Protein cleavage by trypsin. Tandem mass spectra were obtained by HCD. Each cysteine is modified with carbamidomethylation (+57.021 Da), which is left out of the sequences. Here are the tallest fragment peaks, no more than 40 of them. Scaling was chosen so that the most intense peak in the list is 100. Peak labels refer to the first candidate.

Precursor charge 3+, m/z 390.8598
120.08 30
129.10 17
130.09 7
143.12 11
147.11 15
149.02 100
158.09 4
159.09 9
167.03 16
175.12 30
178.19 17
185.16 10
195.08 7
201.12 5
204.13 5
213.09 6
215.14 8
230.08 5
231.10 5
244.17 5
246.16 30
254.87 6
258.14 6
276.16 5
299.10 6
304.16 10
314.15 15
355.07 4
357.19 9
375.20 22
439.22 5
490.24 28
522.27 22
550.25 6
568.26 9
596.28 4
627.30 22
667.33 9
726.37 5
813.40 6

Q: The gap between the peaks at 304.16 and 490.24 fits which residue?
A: The residue mass of tryptophan (W) is 186.08, which matches the gap of 186.08.

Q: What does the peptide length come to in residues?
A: Number of residues: 9.

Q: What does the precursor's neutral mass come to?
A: By the relation M = (m/z − 1.00728) × 3, M is 1169.558 Da.

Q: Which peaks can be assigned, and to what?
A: 175.12 (y(1)); 304.16 (y(2)); 490.24 (y(3)); 627.30 (y(4)); 314.15 (y(4) 2+); 726.37 (y(5)); 813.40 (y(6)); 158.09 (y(1)-NH3); 159.09 (Imm-W)

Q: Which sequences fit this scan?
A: KDNSVHWER (prob. 0.99)